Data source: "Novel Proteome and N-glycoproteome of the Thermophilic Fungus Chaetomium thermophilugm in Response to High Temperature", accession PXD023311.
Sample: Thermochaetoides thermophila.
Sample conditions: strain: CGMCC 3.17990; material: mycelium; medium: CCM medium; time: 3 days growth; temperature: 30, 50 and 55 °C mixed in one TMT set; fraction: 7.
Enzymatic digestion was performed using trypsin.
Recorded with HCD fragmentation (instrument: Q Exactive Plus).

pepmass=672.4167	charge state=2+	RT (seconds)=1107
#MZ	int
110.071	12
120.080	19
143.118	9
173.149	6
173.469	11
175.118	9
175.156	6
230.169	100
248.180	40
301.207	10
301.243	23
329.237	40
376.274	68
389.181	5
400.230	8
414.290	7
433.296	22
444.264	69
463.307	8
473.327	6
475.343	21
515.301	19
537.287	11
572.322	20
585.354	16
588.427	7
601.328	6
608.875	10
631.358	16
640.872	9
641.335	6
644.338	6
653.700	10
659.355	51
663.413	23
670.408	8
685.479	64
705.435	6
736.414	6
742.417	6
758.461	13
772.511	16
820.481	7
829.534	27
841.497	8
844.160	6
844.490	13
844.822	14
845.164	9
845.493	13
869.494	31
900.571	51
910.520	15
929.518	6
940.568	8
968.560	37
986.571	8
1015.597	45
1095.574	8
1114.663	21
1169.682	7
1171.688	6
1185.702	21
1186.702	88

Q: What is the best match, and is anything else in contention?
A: (+229.16)-VN(+0.98)AGSPLVK(+229.16)
Conf.: 99%
Could also be: none found

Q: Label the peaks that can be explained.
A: cleaved tag (230.17), a(1) (301.24), b(1) (329.24), y(1) (376.27), b(2) (444.26), y(2) (475.34), b(3) (515.30), b(4) (572.32), y(3) (588.43), a(5) (631.36), b(5) (659.36), precursor-H2O 2+ (663.41), y(4) (685.48), y(5) (772.51), y(6) (829.53), a(7) (841.50), b(7) (869.49), y(7) (900.57), a(8) (940.57), b(8) (968.56), y(8) (1015.60)